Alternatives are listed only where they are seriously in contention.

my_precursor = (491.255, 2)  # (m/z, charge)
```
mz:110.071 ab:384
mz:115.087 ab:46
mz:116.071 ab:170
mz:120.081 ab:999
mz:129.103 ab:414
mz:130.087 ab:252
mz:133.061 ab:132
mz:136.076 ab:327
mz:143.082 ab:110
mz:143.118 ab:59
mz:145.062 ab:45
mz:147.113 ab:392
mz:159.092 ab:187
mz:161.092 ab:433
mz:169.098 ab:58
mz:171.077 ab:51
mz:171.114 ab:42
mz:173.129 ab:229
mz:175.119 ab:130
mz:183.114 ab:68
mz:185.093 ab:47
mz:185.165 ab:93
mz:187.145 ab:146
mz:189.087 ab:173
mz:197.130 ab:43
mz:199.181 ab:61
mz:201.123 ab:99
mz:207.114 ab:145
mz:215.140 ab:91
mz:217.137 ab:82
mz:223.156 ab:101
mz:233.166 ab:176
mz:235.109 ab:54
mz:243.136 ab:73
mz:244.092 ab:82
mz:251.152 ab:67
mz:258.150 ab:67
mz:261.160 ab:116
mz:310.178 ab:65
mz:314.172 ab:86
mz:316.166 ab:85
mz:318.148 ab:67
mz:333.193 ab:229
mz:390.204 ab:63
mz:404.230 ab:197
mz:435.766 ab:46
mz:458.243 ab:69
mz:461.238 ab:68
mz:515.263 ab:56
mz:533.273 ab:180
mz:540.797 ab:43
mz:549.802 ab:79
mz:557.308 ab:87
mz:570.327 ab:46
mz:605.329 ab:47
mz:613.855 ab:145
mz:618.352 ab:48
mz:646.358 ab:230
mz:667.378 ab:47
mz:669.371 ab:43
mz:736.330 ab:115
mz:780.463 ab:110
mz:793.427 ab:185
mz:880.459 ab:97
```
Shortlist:
* TSFLEAWK: 99%
Modified residues: none | Chemical formula: C47H68N10O13 | Bond coverage: 7 of 7 | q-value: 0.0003
Annotated peaks: 120.081: Imm-F | 129.103: y1-H2O+ | 130.087: y1-NH3+ | 147.113: y1+ | 159.092: Imm-W | 161.092: a2+ | 171.077: b2-H2O+ | 189.087: b2+ | 207.114: internal SF-CO | 215.140: internal LE-CO | 233.166: internal FL-CO | 235.109: internal SF | 243.136: internal LE | 261.160: internal FL | 314.172: internal LEA | 316.166: y2-NH3+ | 318.148: b3-H2O+ | 333.193: y2+ | 390.204: internal FLE | 404.230: y3+ | 461.238: internal FLEA | 515.263: y4-H2O+ | 533.273: y4+ | 646.358: y5+ | 793.427: y6+ | 880.459: y7+

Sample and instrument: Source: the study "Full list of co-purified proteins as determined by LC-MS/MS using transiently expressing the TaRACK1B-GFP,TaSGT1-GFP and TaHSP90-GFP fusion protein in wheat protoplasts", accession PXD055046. The analysed material came from Triticum aestivum. Enzymatic digestion was performed using trypsin. The spectra were recorded with HCD fragmentation.